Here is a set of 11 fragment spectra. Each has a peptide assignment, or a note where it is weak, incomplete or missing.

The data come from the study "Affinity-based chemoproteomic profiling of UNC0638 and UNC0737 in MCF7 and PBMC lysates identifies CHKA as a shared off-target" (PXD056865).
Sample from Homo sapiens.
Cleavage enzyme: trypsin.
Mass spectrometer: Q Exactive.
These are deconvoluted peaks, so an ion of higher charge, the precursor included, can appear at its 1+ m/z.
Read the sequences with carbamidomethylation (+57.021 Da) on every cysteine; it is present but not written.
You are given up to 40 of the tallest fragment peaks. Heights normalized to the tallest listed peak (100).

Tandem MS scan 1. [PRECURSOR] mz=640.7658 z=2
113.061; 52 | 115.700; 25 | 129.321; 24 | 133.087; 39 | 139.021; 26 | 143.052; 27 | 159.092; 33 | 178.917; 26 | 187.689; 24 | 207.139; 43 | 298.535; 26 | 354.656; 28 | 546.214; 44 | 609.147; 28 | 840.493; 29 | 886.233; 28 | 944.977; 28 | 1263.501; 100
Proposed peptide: DNGASTDDSAAEK
Estimated probability: 25%
Peak assignments:
546.214 b6+

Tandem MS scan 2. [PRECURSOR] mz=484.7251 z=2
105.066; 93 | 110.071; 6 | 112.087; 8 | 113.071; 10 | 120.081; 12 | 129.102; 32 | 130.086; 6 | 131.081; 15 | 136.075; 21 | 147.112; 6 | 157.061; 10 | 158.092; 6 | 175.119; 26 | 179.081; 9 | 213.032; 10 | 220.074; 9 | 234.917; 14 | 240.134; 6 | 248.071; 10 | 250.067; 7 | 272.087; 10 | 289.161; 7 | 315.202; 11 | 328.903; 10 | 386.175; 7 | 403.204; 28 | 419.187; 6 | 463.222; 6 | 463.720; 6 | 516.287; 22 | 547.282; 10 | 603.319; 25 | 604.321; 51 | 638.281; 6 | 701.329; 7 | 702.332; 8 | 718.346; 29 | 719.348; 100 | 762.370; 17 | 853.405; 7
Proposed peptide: unidentified

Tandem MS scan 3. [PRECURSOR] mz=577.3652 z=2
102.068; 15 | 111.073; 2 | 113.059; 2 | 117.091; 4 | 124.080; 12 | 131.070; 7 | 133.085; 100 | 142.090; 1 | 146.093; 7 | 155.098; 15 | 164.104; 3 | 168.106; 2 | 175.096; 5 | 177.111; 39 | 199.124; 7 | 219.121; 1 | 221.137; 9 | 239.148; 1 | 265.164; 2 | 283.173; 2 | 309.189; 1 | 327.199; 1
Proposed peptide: no peptide assigned

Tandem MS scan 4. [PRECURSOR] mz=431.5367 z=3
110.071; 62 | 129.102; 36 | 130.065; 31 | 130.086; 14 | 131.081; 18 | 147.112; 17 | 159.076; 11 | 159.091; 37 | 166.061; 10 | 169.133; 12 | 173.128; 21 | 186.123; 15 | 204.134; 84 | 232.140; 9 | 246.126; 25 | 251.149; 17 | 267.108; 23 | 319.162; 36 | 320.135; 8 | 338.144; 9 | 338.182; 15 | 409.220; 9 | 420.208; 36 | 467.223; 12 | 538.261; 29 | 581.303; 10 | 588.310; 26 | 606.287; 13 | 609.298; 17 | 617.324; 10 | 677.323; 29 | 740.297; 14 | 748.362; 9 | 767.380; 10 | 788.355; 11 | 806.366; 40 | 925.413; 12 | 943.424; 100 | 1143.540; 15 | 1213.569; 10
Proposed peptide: no peptide assigned

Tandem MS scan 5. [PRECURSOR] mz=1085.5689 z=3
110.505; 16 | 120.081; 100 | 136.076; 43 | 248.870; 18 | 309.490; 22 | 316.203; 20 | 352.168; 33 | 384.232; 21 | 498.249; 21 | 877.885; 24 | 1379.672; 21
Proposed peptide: VNGILTLATFLSCRILLFPFM(+15.99)YWSYGR
Estimated probability: 60%
Peak assignments:
1379.672 y22++
120.081 Imm-F
136.076 Imm-Y

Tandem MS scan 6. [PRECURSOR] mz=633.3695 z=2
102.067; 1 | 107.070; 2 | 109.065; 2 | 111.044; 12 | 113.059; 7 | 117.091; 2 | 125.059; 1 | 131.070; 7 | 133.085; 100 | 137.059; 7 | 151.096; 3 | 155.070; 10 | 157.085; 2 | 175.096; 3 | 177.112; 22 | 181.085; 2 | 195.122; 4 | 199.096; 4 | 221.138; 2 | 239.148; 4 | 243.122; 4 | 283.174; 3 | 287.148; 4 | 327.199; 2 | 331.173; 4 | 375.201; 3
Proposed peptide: no peptide assigned

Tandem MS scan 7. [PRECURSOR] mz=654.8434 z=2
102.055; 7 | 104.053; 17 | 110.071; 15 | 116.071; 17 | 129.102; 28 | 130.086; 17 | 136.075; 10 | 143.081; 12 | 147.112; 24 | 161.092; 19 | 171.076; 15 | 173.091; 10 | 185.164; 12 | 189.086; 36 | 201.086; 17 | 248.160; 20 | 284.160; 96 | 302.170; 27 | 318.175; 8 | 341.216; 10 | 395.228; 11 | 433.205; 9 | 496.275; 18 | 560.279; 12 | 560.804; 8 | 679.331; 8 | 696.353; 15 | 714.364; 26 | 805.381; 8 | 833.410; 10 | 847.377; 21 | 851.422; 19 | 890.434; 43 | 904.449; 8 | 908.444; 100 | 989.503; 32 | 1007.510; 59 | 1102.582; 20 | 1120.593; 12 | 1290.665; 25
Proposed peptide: unknown

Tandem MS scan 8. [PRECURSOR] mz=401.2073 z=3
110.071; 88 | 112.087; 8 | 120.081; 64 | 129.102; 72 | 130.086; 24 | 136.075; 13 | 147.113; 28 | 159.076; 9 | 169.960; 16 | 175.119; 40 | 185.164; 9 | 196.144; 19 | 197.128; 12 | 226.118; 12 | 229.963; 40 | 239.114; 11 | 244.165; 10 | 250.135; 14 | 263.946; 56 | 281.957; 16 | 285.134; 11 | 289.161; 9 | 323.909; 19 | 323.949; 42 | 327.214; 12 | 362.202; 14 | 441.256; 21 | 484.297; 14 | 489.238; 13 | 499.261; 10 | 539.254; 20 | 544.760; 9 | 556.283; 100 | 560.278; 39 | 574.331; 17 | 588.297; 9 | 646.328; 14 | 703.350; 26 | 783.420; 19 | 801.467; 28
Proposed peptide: unknown

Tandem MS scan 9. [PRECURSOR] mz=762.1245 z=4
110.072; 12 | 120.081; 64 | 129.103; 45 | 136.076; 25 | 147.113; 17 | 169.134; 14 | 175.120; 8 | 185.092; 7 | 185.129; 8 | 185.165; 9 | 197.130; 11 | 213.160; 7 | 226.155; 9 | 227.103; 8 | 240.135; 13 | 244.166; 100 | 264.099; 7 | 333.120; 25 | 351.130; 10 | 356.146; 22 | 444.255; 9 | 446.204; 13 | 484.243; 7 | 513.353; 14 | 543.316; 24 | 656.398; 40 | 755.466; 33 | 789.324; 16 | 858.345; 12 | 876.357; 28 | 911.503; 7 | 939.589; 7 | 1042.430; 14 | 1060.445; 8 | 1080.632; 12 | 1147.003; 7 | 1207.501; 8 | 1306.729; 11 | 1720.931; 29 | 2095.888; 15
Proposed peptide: no confident match

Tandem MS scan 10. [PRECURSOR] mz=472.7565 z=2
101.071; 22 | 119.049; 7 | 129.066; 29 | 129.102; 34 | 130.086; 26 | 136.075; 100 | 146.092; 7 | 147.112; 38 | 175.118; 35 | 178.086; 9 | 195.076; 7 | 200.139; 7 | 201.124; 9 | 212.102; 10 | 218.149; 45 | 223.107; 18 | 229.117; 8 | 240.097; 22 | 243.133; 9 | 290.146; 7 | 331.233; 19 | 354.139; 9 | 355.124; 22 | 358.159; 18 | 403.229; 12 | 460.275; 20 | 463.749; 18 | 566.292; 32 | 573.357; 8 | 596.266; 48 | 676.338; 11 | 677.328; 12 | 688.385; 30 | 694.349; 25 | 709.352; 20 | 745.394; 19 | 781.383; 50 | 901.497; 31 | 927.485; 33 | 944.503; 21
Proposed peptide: QQDLEIAK
Estimated probability: 99%
Modifications: none; Bond coverage: 6 of 7; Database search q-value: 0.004
Peak assignments:
147.112 y1+
218.149 y2+
331.233 y3+
460.275 y4+
573.357 y5+
688.385 y6+
129.102 y1-H2O+
130.086 y1-NH3+
200.139 y2-H2O+
201.124 y2-NH3+
240.097 b2-NH3+
354.139 b3-H2O+
355.124 b3-NH3+
596.266 b5-H2O+
709.352 b6-H2O+
101.071 a1+
463.749 prec-H2O++
944.503 prec+
229.117 int(DL)
243.133 int(LE)
358.159 int(DLE)

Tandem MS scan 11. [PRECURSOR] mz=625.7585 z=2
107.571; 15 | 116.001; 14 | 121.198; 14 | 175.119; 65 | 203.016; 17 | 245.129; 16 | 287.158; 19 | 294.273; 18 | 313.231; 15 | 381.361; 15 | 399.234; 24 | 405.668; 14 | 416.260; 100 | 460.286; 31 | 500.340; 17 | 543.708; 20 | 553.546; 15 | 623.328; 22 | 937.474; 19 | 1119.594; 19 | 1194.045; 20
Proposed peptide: no confident match